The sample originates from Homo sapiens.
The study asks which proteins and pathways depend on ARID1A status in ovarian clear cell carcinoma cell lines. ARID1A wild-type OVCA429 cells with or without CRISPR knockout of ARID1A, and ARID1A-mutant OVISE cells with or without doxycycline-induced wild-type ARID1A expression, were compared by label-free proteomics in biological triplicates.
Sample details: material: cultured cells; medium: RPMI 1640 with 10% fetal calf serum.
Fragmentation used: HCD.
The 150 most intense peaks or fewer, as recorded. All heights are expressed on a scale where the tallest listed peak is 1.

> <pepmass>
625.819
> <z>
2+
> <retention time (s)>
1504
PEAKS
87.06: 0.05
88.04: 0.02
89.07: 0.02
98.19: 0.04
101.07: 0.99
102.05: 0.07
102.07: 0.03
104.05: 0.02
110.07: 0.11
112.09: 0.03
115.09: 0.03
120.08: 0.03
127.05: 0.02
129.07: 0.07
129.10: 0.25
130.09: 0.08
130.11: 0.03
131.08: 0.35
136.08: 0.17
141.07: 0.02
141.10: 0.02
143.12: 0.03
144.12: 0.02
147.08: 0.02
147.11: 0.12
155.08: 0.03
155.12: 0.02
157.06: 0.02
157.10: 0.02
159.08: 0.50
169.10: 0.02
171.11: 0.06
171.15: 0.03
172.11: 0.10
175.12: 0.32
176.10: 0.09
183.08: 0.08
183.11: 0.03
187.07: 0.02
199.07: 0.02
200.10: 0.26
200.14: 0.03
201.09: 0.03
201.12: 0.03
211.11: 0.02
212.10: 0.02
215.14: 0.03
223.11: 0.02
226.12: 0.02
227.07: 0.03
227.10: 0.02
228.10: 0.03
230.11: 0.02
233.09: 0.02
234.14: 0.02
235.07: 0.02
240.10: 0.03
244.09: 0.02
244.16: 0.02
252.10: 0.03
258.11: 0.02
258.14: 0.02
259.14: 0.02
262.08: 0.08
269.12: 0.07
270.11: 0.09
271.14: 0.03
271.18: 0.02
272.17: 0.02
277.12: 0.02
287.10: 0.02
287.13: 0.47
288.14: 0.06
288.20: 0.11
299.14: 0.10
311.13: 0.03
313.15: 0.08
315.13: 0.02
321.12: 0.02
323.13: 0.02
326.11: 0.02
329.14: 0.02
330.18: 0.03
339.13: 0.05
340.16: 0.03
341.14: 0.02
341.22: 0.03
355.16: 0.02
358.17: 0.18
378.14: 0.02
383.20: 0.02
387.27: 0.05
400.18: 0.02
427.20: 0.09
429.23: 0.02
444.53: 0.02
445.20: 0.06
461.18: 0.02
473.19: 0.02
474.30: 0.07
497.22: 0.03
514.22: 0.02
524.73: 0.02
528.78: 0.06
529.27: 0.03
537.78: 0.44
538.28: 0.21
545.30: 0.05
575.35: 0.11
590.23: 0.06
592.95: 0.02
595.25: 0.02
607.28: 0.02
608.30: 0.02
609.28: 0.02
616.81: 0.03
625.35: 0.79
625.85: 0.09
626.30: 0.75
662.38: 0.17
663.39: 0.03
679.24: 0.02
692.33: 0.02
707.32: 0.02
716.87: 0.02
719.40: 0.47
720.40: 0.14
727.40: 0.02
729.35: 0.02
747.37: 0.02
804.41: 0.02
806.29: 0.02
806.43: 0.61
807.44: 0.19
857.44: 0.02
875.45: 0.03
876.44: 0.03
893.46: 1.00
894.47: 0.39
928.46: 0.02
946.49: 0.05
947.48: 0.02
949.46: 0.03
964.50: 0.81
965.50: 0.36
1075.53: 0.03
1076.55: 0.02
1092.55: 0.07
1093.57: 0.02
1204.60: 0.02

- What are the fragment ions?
  101.07 (immonium Q), 102.07 (immonium Q iso1), 112.09 (immonium R-NH3), 131.08 (a2), 141.07 (b2-H2O), 159.08 (b2), 172.11 (int(AQ-CO)), 175.12 (y1), 200.10 (int(AQ)), 259.14 (a3), 269.12 (b3-H2O), 270.11 (b3-NH3), 271.14 (int(AQA)), 271.18 (y2-NH3), 287.13 (b3), 288.14 (b3 iso1), 288.20 (y2), 330.18 (a4), 340.16 (b4-H2O), 341.14 (b4-NH3), 358.17 (b4), 387.27 (y3), 427.20 (b5-H2O), 445.20 (b5), 474.30 (y4), 514.22 (b6-H2O), 537.78 (y11-H2O++), 538.28 (y11-H2O++ iso1), 575.35 (y5), 616.81 (p-H2O++), 662.38 (y6), 663.39 (y6 iso1), 719.40 (y7), 720.40 (y7 iso1), 806.43 (y8), 807.44 (y8 iso1), 875.45 (y9-H2O), 876.44 (y9-NH3), 893.46 (y9), 894.47 (y9 iso1), 946.49 (y10-H2O), 964.50 (y10), 965.50 (y10 iso1), 1075.53 (y11-NH3), 1092.55 (y11)

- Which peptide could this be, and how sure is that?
  SAQASSGSTSVLR
Est. probability: 99%
Other contenders: none

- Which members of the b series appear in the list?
  b2, b3, b4 and b5.

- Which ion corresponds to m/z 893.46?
  m/z 893.46 corresponds to y9, i.e. the last 9 residues (SSGSTSVLR), charge 1+.

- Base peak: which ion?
  m/z 893.46 is assigned as y9, that is, the last 9 residues (SSGSTSVLR), charge 1+.